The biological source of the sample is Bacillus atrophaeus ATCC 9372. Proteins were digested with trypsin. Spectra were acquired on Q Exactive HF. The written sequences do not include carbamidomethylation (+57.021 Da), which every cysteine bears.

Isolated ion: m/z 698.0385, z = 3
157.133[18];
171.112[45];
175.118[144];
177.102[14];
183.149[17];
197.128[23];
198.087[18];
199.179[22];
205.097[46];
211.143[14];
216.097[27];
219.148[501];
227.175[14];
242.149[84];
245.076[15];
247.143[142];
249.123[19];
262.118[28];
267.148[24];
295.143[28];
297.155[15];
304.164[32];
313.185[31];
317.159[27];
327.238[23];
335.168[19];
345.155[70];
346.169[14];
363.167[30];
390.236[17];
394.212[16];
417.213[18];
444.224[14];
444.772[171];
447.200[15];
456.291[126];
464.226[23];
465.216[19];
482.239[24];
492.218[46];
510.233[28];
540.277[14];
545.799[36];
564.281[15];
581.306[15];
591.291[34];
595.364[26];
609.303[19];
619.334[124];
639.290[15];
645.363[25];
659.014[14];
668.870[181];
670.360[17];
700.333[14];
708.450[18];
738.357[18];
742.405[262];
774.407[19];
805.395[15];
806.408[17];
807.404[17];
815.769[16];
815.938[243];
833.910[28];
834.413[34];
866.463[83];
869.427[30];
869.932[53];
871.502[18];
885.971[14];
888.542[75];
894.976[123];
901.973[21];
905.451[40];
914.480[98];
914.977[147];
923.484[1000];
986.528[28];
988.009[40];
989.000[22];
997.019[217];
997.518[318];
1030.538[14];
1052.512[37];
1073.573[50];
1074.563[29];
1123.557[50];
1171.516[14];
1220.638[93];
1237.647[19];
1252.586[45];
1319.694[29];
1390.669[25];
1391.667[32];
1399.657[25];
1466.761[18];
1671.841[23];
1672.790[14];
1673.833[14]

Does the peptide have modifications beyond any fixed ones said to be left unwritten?
No, nothing to report.

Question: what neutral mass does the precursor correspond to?
2091.094 Da, where the mass equals 3 times (m/z − 1.00728).

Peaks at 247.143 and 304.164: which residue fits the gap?
Subtraction gives 57.021, which matches the residue mass of glycine (G) (57.021).

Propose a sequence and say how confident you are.
1) VFGGTFFVFSDYLRPAIR - confident, 99%

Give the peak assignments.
[(175.118, "y1"), (177.102, "internal-FG-CO"), (198.087, "internal-GGT-H2O"), (205.097, "internal-FG"), (216.097, "internal-GGT"), (219.148, "a2"), (247.143, "b2"), (249.123, "internal-TF"), (262.118, "internal-FGG"), (267.148, "internal-FF-CO"), (295.143, "internal-FF"), (304.164, "b3"), (363.167, "internal-FGGT"), (394.212, "internal-FFV"), (444.224, "b5-H2O"), (444.772, "y7^2+"), (456.291, "y4"), (545.799, "y9^2+"), (581.306, "a6"), (591.291, "b6-H2O"), (595.364, "y5-NH3"), (609.303, "b6"), (619.334, "y10^2+"), (668.870, "y11^2+"), (708.450, "y6-NH3"), (738.357, "b7-H2O"), (742.405, "y12^2+"), (815.938, "y13^2+"), (866.463, "y14^2+"), (871.502, "y7-NH3"), (885.971, "y15-H2O^2+"), (888.542, "y7"), (894.976, "y15^2+"), (914.480, "y16-H2O^2+"), (914.977, "y16-NH3^2+"), (923.484, "y16^2+"), (986.528, "y8-NH3"), (988.009, "y17-H2O^2+"), (997.019, "y17^2+"), (997.518, "y17^2+ M+1"), (1073.573, "y9-NH3"), (1220.638, "y10-NH3"), (1319.694, "y11-NH3"), (1466.761, "y12-NH3")]
Likely co-fragmented peptide: IGAIAGPLFEAFMEGAVKDR, charge 3, m/z 698.04; its peaks: b2 171.112, b3 242.149, y6 645.363, y7 774.407, y8 905.451, y9 1052.512, y10 1123.557, y11 1252.586, y12 1399.657